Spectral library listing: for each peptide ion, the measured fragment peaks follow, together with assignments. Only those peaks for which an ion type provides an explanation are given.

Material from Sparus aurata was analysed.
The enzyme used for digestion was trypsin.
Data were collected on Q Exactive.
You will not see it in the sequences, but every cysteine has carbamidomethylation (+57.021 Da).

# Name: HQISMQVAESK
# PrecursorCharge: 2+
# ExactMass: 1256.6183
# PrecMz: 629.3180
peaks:
101.0713 / 8 "Q immonium"
102.0554 / 8 "E immonium"
110.0716 / 100 "H immonium"
129.1023 / 40 "y1-H2O"
130.0864 / 12 "y1-NH3"
147.1127 / 24 "y1"
216.1342 / 11 "y2-H2O"
234.1446 / 46 "y2"
248.1138 / 10 "b2-H2O"
249.0986 / 29 "b2-NH3"
266.1247 / 48 "b2"
300.1549 / 5 "int(VAE)"
345.1765 / 12 "y3-H2O"
347.1373 / 8 "int(SMQ)"
361.1976 / 12 "b3-H2O"
363.1861 / 9 "y3"
379.2084 / 12 "b3"
434.2249 / 18 "y4"
446.2068 / 4 "int(SMQV)"
466.2430 / 4 "b4"
533.2938 / 8 "y5"
597.2806 / 6 "b5"
661.3503 / 5 "y6"
725.3399 / 23 "b6"
792.3872 / 4 "y7"
824.4053 / 8 "b7"
879.4235 / 16 "y8"
992.5063 / 23 "y9"
1024.4789 / 7 "b9"
1120.5627 / 7 "y10"
Certainty: near certain